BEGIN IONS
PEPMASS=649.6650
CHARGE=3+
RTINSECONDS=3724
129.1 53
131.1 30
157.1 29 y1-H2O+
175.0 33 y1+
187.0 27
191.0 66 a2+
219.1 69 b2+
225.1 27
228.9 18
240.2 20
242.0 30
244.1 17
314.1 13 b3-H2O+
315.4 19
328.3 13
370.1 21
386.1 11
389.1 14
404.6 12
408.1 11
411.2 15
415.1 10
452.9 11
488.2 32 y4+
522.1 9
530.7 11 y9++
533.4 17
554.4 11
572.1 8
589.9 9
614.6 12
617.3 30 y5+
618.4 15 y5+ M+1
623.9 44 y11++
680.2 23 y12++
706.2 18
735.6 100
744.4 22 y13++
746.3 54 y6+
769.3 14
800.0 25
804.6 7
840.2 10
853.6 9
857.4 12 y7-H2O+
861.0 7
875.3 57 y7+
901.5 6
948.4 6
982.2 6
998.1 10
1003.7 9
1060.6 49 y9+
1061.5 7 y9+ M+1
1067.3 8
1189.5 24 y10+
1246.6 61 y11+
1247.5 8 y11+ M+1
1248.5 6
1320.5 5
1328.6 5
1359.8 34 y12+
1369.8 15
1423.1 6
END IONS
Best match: FALQQLGEGKEEEELAR (0.99)
Elemental formula: C84H135N23O30
Mass error: -0.7 ppm
Matched intensity: 50%
Source protein: Transporter (si:ch211-225b11.1, A0A8M1NER2)
Species: Danio rerio
Neutral mass: 1945.973 Da
Residues whose order the peaks leave open: F1-A2, L3-Q4, G9-K10, E14-A16

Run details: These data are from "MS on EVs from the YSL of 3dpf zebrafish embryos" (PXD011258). The sample was sourced from Danio rerio. Embryos dissociated with collagenase I; exosomes isolated from supernatant by ultracentrifugation; GFP-trap enrichment; nanoLC C18 100 min gradient on Orbitrap Fusion, HCD with ion trap MS2. Digested with trypsin. Instrument: LTQ Orbitrap; fragmentation: HCD. MS2 resolution: low (0.5 m/z tolerance).